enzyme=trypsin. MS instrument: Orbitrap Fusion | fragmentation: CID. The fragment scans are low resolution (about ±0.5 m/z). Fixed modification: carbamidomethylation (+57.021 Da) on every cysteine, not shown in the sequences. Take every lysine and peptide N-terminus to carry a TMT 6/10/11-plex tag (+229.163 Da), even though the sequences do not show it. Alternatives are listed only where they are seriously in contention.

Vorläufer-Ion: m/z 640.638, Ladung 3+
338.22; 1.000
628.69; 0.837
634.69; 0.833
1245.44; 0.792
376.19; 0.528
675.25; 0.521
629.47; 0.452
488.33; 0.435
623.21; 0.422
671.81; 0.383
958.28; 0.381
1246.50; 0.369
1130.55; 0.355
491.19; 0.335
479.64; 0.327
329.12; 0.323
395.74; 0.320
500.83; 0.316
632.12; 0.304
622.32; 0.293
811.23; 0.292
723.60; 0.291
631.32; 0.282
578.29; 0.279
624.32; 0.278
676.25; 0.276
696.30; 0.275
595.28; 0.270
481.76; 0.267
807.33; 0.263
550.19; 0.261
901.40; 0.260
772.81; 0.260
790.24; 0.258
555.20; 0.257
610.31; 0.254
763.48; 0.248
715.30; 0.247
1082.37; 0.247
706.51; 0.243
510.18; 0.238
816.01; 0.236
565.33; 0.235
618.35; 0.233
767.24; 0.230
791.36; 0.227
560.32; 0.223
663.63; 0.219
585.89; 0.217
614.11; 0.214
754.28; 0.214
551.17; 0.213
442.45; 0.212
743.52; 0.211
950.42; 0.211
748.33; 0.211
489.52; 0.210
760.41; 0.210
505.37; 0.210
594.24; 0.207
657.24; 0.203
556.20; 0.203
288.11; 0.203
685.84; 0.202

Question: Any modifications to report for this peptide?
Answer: No, there is none to report.

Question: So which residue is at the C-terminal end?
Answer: K (lysine).

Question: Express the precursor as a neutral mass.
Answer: Multiplying (m/z − 1.00728) by 3 gives a neutral mass of 1918.892 Da.

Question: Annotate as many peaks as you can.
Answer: y4^2 at 338.22, y1 at 376.19, y5^2 at 395.74, b6^2 at 479.64, y7^2 at 481.76, y2 at 491.19, y8^2 at 555.20, y3 at 578.29, b9^2 at 623.21, parent-H2O^3 at 634.69, y4-H2O at 657.24, b10^2 at 671.81, y4 at 675.25, y4 isotope at 676.25, b4 at 696.30, b11^2 or y11^2 at 715.30, b12^2 or y12^2 at 772.81, y5 at 790.24, b5 at 811.23, b6 at 958.28, b8 at 1130.55, b9 at 1245.44, b9 isotope at 1246.50

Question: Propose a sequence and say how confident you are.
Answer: {"FDGFDFGDDPSDK": 0.99}

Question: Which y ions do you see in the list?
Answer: y1, y2, y3, y4, y5, y7 and y8.

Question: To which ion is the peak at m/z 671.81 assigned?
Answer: m/z 671.81 is labelled b10^2, which refers to the first 10 residues (FDGFDFGDDP), charge 2+.

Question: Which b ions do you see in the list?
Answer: b4, b5, b6, b8, b9 and b10.

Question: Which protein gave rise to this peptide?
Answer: Fibrinogen gamma chain (FGG, P02679), residues 316 to 328.